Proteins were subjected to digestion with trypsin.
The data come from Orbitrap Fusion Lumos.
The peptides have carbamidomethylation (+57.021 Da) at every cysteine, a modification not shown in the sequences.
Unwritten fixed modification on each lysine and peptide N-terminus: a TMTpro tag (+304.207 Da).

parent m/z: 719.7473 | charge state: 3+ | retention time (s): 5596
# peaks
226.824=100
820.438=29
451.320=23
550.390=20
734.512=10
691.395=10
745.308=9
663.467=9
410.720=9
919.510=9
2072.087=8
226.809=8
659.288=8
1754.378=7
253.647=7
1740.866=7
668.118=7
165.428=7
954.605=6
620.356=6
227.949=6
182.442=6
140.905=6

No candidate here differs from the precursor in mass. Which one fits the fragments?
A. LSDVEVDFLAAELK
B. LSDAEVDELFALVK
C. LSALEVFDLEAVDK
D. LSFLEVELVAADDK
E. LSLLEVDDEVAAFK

B (LSDAEVDELFALVK).

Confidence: 0.99
Peak labels: 451.320 is y1, 550.390 is y2, 663.467 is y3, 734.512 is y4, 620.356 is b3, 691.395 is b4, 820.438 is b5, 919.510 is b6